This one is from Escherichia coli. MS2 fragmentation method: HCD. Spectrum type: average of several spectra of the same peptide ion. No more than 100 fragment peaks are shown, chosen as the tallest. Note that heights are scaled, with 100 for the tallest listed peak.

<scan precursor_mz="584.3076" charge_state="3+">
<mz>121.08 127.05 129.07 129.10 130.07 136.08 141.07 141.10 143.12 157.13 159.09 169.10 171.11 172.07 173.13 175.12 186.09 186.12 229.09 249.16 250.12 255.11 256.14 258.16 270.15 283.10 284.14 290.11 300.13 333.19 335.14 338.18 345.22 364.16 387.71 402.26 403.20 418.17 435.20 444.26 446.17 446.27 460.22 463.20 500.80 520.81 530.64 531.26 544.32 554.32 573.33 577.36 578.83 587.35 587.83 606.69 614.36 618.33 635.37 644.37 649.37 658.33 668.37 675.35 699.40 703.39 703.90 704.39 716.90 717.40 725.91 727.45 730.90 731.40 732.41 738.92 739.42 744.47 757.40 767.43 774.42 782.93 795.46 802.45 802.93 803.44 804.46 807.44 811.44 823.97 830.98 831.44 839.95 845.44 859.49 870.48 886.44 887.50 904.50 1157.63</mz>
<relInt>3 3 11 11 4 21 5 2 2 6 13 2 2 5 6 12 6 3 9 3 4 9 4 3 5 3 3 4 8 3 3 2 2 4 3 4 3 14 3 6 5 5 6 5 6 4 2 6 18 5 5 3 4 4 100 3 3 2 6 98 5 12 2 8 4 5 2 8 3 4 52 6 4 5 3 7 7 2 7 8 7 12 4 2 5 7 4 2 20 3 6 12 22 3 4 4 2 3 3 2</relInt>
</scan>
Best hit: AGGN[Deamidated]YLSSLLVGSEARR (confidence 99%)
Modifications: deamidation on N4; Elemental formula: C74H123N23O26; Share of listed intensity explained: 55%; Bond coverage: 13 of 16; Source protein: Branched-chain-amino-acid aminotransferase (ilvE, P0AB80)
Assignments: b2 = 129.07, imm Y = 136.08, y1 = 175.12, b3 = 186.09, b4-H2O = 283.10, y6^2 = 338.18, y7^2 = 387.71, y3 = 402.26, y8^2 = 444.26, b5-H2O = 446.17, y9^2 = 500.80, y10^2 = 544.32, y11-H2O^2 = 578.83, y11^2 = 587.83, y5 = 618.33, y12-H2O^2 = 635.37, y12^2 = 644.37, y6-NH3 = 658.33, y6 = 675.35, y13-H2O^2 = 716.90, y13-NH3^2 = 717.40, y13^2 = 725.91, y7-NH3 = 757.40, y7 = 774.42, y15-H2O^2 = 802.93, y15-H2O^2 13C = 803.44, y16-H2O^2 = 831.44, y8-NH3 = 870.48, y8 = 887.50, y11-NH3 = 1157.63